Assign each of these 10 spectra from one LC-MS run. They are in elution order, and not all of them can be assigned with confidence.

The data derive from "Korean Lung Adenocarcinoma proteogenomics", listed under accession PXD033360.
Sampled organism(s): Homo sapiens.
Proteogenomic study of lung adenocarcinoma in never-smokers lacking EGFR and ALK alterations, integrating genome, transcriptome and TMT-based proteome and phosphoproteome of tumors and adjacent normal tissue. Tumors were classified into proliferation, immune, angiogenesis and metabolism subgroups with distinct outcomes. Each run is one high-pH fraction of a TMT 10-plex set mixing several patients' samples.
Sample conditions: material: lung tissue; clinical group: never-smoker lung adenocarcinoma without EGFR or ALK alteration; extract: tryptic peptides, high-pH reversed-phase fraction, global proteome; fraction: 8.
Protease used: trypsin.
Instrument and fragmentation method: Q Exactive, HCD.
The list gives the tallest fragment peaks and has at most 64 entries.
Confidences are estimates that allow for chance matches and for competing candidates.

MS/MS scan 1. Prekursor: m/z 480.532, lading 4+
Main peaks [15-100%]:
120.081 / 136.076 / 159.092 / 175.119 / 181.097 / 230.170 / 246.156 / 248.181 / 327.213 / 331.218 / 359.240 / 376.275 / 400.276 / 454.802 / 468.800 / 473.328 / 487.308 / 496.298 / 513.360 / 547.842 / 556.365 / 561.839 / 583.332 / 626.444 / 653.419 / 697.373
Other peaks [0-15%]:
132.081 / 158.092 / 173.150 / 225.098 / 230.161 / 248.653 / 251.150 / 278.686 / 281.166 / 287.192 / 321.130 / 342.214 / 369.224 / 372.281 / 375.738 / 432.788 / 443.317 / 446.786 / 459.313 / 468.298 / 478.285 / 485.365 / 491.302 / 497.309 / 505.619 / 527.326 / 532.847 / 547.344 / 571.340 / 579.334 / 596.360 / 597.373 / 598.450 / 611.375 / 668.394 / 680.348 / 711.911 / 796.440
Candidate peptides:
#1 [TMT6plex]-TFTK[TMT6plex]WVNSHLAR picked at isotope +1 [0.99]
Modifications: a TMT 6/10/11-plex tag on the N-terminus and a TMT 6/10/11-plex tag on K4; Monoisotopic mass: 1917.0990 Da
Peak assignments: 120.08 = immonium F; 158.09 = y1-NH3; 159.09 = immonium W; 175.12 = y1; 230.17 = tag ion; 246.16 = y2; 248.65 = y4++; 331.22 = b1; 342.21 = y3-NH3; 359.24 = y3; 468.80 = b4++; 478.29 = b2; 496.30 = y4; 561.84 = b5++; 579.33 = b3; 583.33 = y5; 611.38 = b6++; 668.39 = b7++; 680.35 = y6-NH3; 697.37 = y6; 711.91 = b8++; 796.44 = y7

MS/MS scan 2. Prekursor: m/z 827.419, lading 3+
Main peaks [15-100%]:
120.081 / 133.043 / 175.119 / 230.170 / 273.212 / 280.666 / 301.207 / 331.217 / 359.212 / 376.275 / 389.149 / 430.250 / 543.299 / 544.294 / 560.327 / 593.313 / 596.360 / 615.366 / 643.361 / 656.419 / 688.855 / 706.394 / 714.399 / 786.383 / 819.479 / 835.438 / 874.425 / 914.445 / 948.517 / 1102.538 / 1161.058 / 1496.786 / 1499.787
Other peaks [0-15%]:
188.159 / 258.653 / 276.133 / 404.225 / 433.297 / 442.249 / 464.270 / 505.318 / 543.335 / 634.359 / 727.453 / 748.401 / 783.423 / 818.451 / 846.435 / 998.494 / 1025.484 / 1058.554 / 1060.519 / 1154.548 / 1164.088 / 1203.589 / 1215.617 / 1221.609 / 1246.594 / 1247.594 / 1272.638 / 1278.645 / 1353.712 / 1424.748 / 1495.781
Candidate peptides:
#1 [TMT6plex]-EANVAC[Carbamidomethyl]LDLGFQQGADTQRR picked at isotope +2 [0.99]
Modifications: a TMT 6/10/11-plex tag on the N-terminus and carbamidomethylation on C6; Monoisotopic mass: 2477.2284 Da
Peak assignments: 120.08 = immonium F; 133.04 = immonium C(cam); 175.12 = y1; 230.17 = tag ion; 276.13 = int. FQ; 280.67 = y4++; 331.22 = y2; 359.21 = b1; 389.15 = int. C[Carbamidomethyl]LD; 430.25 = b2; 442.25 = y3-NH3; 543.30 = y4-NH3; 544.29 = b3; 560.33 = y4; 615.37 = a4; 643.36 = b4; 688.86 = y12++; 714.40 = b5; 786.38 = y7-NH3; 846.44 = a6; 874.43 = b6; 914.45 = y8-NH3; 1060.52 = y19++; 1102.54 = b8; 1215.62 = b9; 1246.59 = y11-NH3; 1247.59 = y11-NH3 M+1; 1272.64 = b10

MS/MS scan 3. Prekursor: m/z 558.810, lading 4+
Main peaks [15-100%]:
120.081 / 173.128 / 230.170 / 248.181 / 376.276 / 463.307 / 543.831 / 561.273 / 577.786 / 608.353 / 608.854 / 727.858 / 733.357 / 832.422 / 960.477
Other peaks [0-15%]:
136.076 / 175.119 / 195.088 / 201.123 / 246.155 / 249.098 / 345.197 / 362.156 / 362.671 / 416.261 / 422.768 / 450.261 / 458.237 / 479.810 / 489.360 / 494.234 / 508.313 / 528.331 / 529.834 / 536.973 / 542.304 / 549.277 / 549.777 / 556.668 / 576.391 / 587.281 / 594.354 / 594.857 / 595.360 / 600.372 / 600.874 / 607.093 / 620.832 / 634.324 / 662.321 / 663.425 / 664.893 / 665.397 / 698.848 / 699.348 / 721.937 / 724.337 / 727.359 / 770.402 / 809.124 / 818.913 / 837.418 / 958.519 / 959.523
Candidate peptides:
#1 [TMT6plex]-SEDTAVQHGLEGLSISK[TMT6plex] picked at isotope +3 [0.99]
Modifications: a TMT 6/10/11-plex tag on the N-terminus and a TMT 6/10/11-plex tag on K17; Monoisotopic mass: 2228.2054 Da
Peak assignments: 230.17 = tag ion; 376.28 = y1; 463.31 = y2; 549.28 = b8++; 549.78 = b8++ M+1; 561.27 = b3; 576.39 = y3; 577.79 = b9++; 634.32 = b10++; 662.32 = b4; 663.43 = y4; 698.85 = b11++; 699.35 = b11++ M+1; 727.36 = b12++; 727.86 = b12++ M+1; 733.36 = b5; 818.91 = b14-NH3++; 832.42 = b6; 960.48 = b7

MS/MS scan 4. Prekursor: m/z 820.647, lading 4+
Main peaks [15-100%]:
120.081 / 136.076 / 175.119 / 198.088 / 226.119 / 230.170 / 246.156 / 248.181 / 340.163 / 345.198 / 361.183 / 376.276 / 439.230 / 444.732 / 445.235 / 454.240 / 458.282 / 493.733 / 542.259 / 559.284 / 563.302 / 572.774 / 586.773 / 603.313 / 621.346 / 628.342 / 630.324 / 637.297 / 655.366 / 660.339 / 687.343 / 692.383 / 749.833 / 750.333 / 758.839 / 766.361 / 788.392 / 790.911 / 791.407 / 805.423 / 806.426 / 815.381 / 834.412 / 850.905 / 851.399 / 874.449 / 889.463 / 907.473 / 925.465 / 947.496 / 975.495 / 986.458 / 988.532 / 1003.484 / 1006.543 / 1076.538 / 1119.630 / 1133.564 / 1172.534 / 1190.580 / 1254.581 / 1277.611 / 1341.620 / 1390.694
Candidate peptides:
#1 [TMT6plex]-GC[Carbamidomethyl]GVGQM[Oxidation]DWTQDLAPQNVELFGAPSEAR picked at isotope +1 [0.75]
#2 [TMT6plex]-GC[Carbamidomethyl]GVGQMDW[Oxidation]TQDLAPQNVELFGAPSEAR picked at isotope +1 [0.05]
#3 [TMT6plex]-GC[Carbamidomethyl]GVGQMDWTQDLAP[Oxidation]QNVELFGAPSEAR picked at isotope +1 [0.05]
Peak assignments for the first candidate: 120.08 = immonium F; 175.12 = y1; 226.12 = int. GAP; 230.17 = tag ion; 246.16 = y2; 340.16 = int. PQN; 439.23 = int. PQNV; 542.26 = y5-NH3; 559.28 = y5; 603.31 = b4; 630.32 = y6; 660.34 = b5; 687.34 = y7; 788.39 = b6; 834.41 = y8; 947.50 = y9; 986.46 = b8-CH4SO; 1076.54 = y10; 1172.53 = b9-CH4SO

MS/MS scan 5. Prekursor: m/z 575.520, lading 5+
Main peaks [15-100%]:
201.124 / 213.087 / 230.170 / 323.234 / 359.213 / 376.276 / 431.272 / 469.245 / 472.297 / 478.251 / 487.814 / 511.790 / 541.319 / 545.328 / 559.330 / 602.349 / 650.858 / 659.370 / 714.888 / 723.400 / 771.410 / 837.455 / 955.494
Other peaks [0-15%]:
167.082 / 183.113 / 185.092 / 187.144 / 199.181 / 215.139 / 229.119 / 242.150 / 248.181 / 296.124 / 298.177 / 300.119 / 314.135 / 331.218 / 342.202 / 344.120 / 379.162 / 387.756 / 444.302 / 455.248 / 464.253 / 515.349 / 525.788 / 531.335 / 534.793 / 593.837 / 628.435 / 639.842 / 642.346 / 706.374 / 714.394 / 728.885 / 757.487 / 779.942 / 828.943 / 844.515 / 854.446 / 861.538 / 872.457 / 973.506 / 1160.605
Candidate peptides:
#1 [TMT6plex]-EISPDTTLLDLQNNDISELRK[TMT6plex] picked at isotope +1 [0.99]
Modifications: a TMT 6/10/11-plex tag on the N-terminus and a TMT 6/10/11-plex tag on K21; Monoisotopic mass: 2871.5595 Da
Peak assignments: 167.08 = int. SP-H2O; 183.11 = int. IS-H2O; 185.09 = int. SP; 187.14 = int. TL-CO; 201.12 = int. IS; 213.09 = int. PD; 215.14 = int. TL; 229.12 = int. LD; 230.17 = tag ion; 242.15 = int. LQ; 296.12 = int. PDT-H2O; 298.18 = int. ISP; 300.12 = int. SPD; 314.14 = int. PDT; 323.23 = y3++; 331.22 = a1; 342.20 = int. LLD; 344.12 = int. NND; 359.21 = b1; 376.28 = y1; 387.76 = y4++; 431.27 = y5++; 444.30 = a2; 472.30 = b2; 487.81 = y6++; 515.35 = y2-NH3; 531.34 = a3; 541.32 = b3-H2O; 545.33 = y7++; 559.33 = b3; 593.84 = y8-NH3++; 602.35 = y8++; 628.44 = y3-NH3; 650.86 = y9-NH3++; 659.37 = y9++; 714.39 = y10-H2O++; 714.89 = y10-NH3++; 723.40 = y10++; 771.41 = b5; 779.94 = y11++; 828.94 = y12-NH3++; 837.46 = y12++; 844.52 = y5-NH3; 854.45 = b6-H2O; 861.54 = y5; 872.46 = b6; 955.49 = b7-H2O; 973.51 = b7

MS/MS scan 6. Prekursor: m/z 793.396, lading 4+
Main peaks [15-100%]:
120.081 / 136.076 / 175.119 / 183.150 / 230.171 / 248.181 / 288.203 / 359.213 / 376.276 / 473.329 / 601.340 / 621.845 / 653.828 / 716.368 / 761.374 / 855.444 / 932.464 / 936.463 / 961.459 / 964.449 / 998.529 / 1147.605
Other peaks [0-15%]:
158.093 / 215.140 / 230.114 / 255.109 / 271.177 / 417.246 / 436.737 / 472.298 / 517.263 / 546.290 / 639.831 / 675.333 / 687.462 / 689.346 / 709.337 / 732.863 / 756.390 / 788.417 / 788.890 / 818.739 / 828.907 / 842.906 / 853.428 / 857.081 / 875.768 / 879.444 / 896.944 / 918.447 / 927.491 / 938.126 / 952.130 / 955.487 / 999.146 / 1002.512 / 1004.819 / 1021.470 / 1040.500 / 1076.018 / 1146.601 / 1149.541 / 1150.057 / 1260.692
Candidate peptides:
#1 [TMT6plex]-ELEDRFASEASGYQDNIARLEEEIR picked at isotope +1 [0.99]
Modifications: a TMT 6/10/11-plex tag on the N-terminus; Monoisotopic mass: 3168.5526 Da
Peak assignments: 120.08 = immonium F; 136.08 = immonium Y; 158.09 = y1-NH3; 175.12 = y1; 230.17 = tag ion; 271.18 = y2-NH3; 288.20 = y2; 359.21 = b1; 417.25 = y3; 436.74 = b5++; 472.30 = b2; 546.29 = y4; 601.34 = b3; 621.85 = y10++; 653.83 = b9++; 675.33 = y5; 689.35 = b10++; 716.37 = b4; 732.86 = b11++; 761.37 = b12++; 788.42 = y6; 788.89 = parent-NH3++++; 818.74 = y21+++; 842.91 = b13++; 853.43 = y14++; 855.44 = b5-NH3; 857.08 = y22+++; 896.94 = y15++; 918.45 = b22+++; 927.49 = y7-NH3; 932.46 = y16++; 961.46 = b23+++; 964.45 = b15++; 998.53 = y8-NH3; 999.15 = b24+++; 1002.51 = b6-NH3; 1021.47 = b16++; 1040.50 = y18++; 1076.02 = y19++

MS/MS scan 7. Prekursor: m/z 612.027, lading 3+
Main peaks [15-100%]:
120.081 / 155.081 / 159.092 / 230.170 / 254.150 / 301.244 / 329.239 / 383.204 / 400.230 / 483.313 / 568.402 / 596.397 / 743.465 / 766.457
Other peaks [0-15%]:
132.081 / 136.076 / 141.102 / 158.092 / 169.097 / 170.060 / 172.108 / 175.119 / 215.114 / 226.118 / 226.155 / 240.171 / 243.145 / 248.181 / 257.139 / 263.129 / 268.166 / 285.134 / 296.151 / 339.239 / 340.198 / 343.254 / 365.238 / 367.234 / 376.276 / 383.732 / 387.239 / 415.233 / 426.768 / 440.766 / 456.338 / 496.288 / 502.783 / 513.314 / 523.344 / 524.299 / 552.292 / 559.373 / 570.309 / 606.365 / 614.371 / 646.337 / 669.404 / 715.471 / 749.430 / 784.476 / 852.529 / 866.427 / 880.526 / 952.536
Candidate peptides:
#1 [TMT6plex]-VPGIFHWPGVLPAGR picked at isotope +2 [0.99]
Modifications: a TMT 6/10/11-plex tag on the N-terminus; Monoisotopic mass: 1831.0460 Da
Peak assignments: 120.08 = immonium F; 141.10 = int. PA-CO; 155.08 = int. PG; 158.09 = y1-NH3; 159.09 = immonium W; 169.10 = int. PA; 175.12 = y1; 215.11 = y2-NH3; 226.12 = int. PAG; 230.17 = tag ion; 254.15 = int. PGV; 257.14 = int. FH-CO; 268.17 = int. PGI; 285.13 = int. FH; 301.24 = a1; 329.24 = b1; 367.23 = int. PGVL; 383.20 = y4-NH3; 383.73 = y8++; 400.23 = y4; 415.23 = int. PGIF; 440.77 = b6++; 483.31 = b3; 496.29 = y5-NH3; 513.31 = y5; 552.29 = int. PGIFH; 568.40 = a4; 596.40 = b4; 669.40 = y7; 715.47 = a5; 743.47 = b5; 749.43 = y8-NH3; 766.46 = y8; 852.53 = a6; 880.53 = b6; 952.54 = y9

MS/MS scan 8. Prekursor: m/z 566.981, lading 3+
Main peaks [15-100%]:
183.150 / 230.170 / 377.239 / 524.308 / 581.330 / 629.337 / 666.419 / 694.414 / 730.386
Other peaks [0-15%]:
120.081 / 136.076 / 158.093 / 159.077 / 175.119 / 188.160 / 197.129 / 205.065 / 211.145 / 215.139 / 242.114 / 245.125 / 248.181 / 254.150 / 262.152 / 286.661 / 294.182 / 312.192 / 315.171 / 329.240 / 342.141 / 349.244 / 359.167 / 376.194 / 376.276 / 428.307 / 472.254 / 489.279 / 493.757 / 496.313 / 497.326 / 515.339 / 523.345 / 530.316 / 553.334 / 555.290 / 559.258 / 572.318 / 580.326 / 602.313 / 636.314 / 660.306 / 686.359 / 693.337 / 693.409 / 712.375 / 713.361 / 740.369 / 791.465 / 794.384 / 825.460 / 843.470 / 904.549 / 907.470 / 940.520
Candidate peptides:
#1 [TMT6plex]-FFGLPITGM[Oxidation]LNSR picked at isotope +1 [0.99]
Modifications: a TMT 6/10/11-plex tag on the N-terminus and oxidation on M9; Monoisotopic mass: 1696.9174 Da
Peak assignments: 120.08 = immonium F; 158.09 = y1-NH3; 159.08 = int. TG; 175.12 = y1; 183.15 = int. LP-CO; 197.13 = int. IT-H2O; 205.07 = int. GM[Oxidation]; 211.15 = int. LP; 215.14 = int. IT; 230.17 = tag ion; 245.13 = y2-NH3; 262.15 = y2; 294.18 = int. PIT-H2O; 312.19 = int. PIT; 349.24 = a1; 359.17 = y3-NH3; 376.19 = y3; 377.24 = b1; 472.25 = y4-NH3; 489.28 = y4; 493.76 = y9-H2O++; 496.31 = a2; 524.31 = b2; 553.33 = a3; 572.32 = y5-CH4SO; 581.33 = b3; 629.34 = y6-CH4SO; 636.31 = y5; 666.42 = a4; 693.34 = y6; 694.41 = b4; 730.39 = y7-CH4SO; 791.47 = b5; 794.38 = y7; 843.47 = y8-CH4SO; 904.55 = b6; 907.47 = y8; 940.52 = y9-CH4SO

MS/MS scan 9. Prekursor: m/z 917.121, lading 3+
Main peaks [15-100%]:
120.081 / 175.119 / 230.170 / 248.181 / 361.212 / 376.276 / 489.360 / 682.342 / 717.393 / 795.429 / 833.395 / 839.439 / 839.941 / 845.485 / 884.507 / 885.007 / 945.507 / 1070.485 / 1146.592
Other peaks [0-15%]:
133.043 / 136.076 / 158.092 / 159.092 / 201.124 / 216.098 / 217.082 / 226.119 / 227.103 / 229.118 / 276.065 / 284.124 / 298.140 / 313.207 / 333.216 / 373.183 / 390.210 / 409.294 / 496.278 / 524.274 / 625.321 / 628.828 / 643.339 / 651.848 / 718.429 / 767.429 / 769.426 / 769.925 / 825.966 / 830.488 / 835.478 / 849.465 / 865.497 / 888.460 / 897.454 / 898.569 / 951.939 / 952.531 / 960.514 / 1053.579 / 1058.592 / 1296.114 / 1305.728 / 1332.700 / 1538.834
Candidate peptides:
#1 [TMT6plex]-MYTGLC[Carbamidomethyl]N[Deamidated]FVERWDQLTLSQR picked at isotope +2 [0.90]
Modifications: a TMT 6/10/11-plex tag on the N-terminus, carbamidomethylation on C6 and deamidation on N7; Monoisotopic mass: 2746.3410 Da
Peak assignments: 120.08 = immonium F; 133.04 = immonium C(cam); 136.08 = immonium Y; 158.09 = y1-NH3; 159.09 = immonium W; 175.12 = y1; 230.17 = tag ion; 333.22 = a1; 361.21 = b1; 373.18 = y3-NH3; 390.21 = y3; 496.28 = a2; 524.27 = b2; 625.32 = b3; 643.34 = y10-NH3++; 651.85 = y10++; 682.34 = b4; 767.43 = a5; 795.43 = b5; 839.44 = y13++; 839.94 = y13++ M+1; 845.49 = y7; 951.94 = b13++; 960.51 = y8; 1070.49 = b7; 1146.59 = y9

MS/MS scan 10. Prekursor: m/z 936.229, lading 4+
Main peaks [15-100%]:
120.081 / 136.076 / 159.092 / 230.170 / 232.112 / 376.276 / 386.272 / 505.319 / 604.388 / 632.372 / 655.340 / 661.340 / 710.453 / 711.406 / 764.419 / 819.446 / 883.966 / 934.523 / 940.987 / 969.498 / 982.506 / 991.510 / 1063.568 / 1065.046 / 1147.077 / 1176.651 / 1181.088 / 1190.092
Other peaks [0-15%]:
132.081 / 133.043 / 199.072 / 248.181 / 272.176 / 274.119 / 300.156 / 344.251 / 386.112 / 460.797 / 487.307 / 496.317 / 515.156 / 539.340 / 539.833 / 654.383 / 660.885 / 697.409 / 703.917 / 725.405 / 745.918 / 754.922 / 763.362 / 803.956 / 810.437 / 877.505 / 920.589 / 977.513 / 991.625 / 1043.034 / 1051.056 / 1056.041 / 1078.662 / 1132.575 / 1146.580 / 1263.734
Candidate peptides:
#1 [TMT6plex]-RPLNPLASGQGTSEENTFYSWLEGLC[Carbamidomethyl]VEK[TMT6plex] picked at isotope +1 [0.99]
Modifications: a TMT 6/10/11-plex tag on the N-terminus, carbamidomethylation on C26 and a TMT 6/10/11-plex tag on K29; Monoisotopic mass: 3739.8922 Da
Peak assignments: 120.08 = immonium F; 133.04 = immonium C(cam); 136.08 = immonium Y; 159.09 = immonium W; 230.17 = tag ion; 274.12 = int. SW; 300.16 = int. LEG; 376.28 = y1; 386.27 = b1; 460.80 = b6++; 487.31 = y2-H2O; 496.32 = b7++; 505.32 = y2; 539.83 = b8++; 604.39 = y3; 632.37 = b10++; 660.89 = b11++; 710.45 = b4; 711.41 = b12++; 745.92 = b13-H2O++; 754.92 = b13++; 764.42 = y4; 810.44 = b14-H2O++; 819.45 = b14++; 877.51 = y5; 883.97 = b15++; 920.59 = b6; 934.52 = y6; 940.99 = b16++; 982.51 = b17-H2O++; 991.51 = b17++; 991.63 = b7; 1056.04 = b18-H2O++; 1063.57 = y7; 1065.05 = b18++; 1078.66 = b8; 1146.58 = b19++; 1147.08 = b19++ M+1; 1176.65 = y8; 1181.09 = b20-H2O++; 1190.09 = b20++; 1263.73 = b10